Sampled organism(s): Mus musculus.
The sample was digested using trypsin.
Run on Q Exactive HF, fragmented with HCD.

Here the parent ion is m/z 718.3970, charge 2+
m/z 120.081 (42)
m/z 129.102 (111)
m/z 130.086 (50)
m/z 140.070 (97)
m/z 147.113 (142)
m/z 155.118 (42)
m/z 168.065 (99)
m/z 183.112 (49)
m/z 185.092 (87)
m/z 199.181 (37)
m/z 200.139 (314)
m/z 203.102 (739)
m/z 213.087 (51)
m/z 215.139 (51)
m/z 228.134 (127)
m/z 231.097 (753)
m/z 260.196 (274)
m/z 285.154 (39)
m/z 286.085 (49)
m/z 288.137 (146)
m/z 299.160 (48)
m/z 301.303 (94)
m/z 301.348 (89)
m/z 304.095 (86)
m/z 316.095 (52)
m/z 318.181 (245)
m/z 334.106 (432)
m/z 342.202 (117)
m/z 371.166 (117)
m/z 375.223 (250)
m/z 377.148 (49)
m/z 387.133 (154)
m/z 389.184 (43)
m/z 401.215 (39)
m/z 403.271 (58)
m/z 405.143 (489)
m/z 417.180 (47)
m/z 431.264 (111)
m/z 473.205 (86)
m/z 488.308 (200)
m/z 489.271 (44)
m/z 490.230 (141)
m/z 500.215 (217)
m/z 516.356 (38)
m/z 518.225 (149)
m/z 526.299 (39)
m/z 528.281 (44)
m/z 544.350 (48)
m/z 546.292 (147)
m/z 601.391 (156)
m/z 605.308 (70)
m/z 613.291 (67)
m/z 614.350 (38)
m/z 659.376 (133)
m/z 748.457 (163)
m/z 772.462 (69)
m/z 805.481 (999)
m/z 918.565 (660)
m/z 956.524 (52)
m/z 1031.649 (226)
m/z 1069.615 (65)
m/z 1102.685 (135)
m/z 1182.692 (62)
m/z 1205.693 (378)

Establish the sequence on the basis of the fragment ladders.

Precursor at m/z 718.3970 and 2+, hence neutral mass 1434.779 Da.

Take water plus a proton (19.018) as the start and read the y series from the C-terminus:
y1 147.113: +128.095 = K
y2 260.196: +113.083 = L/I
y3 375.223: +115.027 = D
y4 488.308: +113.085 = L/I
y5 601.391: +113.083 = L/I
y6 748.457: +147.066 = F
y7 805.481: +57.024 = G
y8 918.565: +113.084 = L/I
y9 1031.649: +113.084 = L/I
y10 1102.685: +71.036 = A
y11 1205.693: +103.008 = C
What remains between the final y ion and the whole peptide (MH+)? 230.09 = a gap, perhaps E + T, or M + V

The b series is read from the N-terminus and starts from a proton (1.007):
b2 231.097: +230.090 = a gap, perhaps E + T, or M + V
b3 334.106: +103.009 = C
b4 405.143: +71.037 = A
b5 518.225: +113.082 = L/I

That gives [230.090 Da]CALLGFLLDLK; these steps do not settle the rest. Mass does not tell L from I, so L stands for either.

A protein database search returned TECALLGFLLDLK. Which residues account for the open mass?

The gap of 230.090 is TE, calculated 230.090.
Whole peptide: calculated 1434.779 Da, measured 1434.779.

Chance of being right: 99%
Peak assignments:
120.081: immonium F
129.102: y1-H2O
130.086: y1-NH3
147.113: y1
203.102: a2
213.087: b2-H2O
231.097: b2
260.196: y2
286.085: int ECA-H2O
288.137: int CAL
304.095: int ECA
316.095: b3-H2O
318.181: int LGF
334.106: b3
342.202: int LLD
375.223: y3
377.148: a4
387.133: b4-H2O
405.143: b4
417.180: int ECAL
431.264: int LLGF
488.308: y4
489.271: int FLLD
490.230: a5
500.215: b5-H2O
518.225: b5
601.391: y5
748.457: y6
805.481: y7
918.565: y8
1031.649: y9
1102.685: y10
1205.693: y11